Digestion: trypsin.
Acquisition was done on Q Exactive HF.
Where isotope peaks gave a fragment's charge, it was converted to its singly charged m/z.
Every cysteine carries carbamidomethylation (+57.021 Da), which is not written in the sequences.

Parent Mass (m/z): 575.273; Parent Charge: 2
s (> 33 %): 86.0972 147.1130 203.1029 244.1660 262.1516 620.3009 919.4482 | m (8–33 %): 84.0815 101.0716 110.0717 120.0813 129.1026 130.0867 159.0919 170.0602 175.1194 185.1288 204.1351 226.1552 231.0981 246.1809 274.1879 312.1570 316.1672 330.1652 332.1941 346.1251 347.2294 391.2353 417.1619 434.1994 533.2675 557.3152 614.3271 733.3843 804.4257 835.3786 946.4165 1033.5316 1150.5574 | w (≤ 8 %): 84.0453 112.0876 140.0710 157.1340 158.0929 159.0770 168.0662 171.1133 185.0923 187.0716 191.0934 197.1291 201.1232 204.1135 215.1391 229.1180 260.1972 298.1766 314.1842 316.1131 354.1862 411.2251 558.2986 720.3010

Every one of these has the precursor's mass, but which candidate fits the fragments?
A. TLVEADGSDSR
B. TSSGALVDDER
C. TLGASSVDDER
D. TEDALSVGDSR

D fits best. The number of matched b and y ions is 3 for A, 1 for B, 2 for C and 11 for D.

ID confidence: 99%
Peak assignments: 84.0453 Imm-E-H2O; 86.0972 Imm-L/I; 112.0876 Imm-R-NH3; 158.0929 y1-NH3; 175.1194 y1; 203.1029 a2; 231.0981 b2; 262.1516 y2; 316.1131 EDA internal; 346.1251 b3; 417.1619 b4; 434.1994 y4; 533.2675 y5; 620.3009 y6; 733.3843 y7; 804.4257 y8; 919.4482 y9